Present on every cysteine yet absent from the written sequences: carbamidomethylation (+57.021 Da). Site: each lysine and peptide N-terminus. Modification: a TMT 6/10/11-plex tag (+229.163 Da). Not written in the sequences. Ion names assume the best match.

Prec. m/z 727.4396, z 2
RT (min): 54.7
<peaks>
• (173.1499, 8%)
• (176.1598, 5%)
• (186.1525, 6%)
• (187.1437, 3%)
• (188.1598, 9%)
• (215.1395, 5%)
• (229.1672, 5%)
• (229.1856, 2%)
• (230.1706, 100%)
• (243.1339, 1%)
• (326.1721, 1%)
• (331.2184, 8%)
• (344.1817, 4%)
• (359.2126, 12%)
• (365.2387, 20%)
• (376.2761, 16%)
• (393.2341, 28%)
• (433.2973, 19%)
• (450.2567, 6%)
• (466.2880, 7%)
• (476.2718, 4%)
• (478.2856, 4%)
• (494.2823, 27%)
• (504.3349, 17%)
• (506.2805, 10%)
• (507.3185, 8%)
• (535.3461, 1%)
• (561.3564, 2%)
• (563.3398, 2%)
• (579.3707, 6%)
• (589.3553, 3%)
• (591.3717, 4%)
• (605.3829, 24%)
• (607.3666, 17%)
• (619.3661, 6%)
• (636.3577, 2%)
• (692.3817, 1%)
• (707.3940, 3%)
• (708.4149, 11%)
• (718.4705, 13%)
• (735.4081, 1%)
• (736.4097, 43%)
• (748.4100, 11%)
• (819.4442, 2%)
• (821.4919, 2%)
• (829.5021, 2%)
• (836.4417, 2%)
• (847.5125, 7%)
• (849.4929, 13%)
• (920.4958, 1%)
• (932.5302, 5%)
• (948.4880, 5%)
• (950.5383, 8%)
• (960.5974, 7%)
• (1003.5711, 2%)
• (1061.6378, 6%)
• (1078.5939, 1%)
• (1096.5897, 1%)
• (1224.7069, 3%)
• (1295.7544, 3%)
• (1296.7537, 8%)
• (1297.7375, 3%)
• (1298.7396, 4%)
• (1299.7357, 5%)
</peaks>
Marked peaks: 376.2761 is y1+ +K; 433.2973 is y2+ +G; 504.3349 is y3+ +A; 605.3829 is y4+ +T; 718.4705 is y5+ +I; 847.5125 is y6+ +E; 960.5974 is y7+ +L; 1061.6378 is y8+ +T; 393.2341 is b1+ +Y; 494.2823 is b2+ +T; 607.3666 is b3+ +L; 736.4097 is b4+ +E; 849.4929 is b5+ +I; 950.5383 is b6+ +T; 1078.5939 is b8+ +AG; 829.5021 is y6-H2O+; 476.2718 is b2-H2O+; 589.3553 is b3-H2O+; 932.5302 is b6-H2O+; 1003.5711 is b7-H2O+; 365.2387 is a1+; 466.2880 is a2+; 579.3707 is a3+; 708.4149 is a4+; 187.1437 is int(TL-CO); 215.1395 is int(TL); 243.1339 is int(LE); 326.1721 is int(TLE-H2O); 344.1817 is int(TLE); 230.1706 is tag ion
Sequences that fit:
#1 YTLEITAGK (prob. 0.99)
Elemental formula: C61[13C]8H114N12[15N]2O19
Calculated monoisotopic mass: 1452.8594 Da
Intensity explained: 73%
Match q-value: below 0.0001
Source protein: Myomesin-3 (Myom3, A2ABU4)
Taxon: Mus musculus
Neutral mass: 1452.865 Da
Order taken from the database: none
Further peaks fit a co-eluting peptide: EFIEAEMK/2 at m/z 727.90, with 506.2805 is b2+; 507.3185 is y2+; 619.3661 is b3+; 636.3577 is y3+; 707.3940 is y4+; 748.4100 is b4+; 819.4442 is b5+; 836.4417 is y5+; 948.4880 is b6+; 1096.5897 is y7+

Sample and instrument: The sample under study is from Mus musculus. Digestion protease: trypsin. Spectrometer: Q Exactive HF.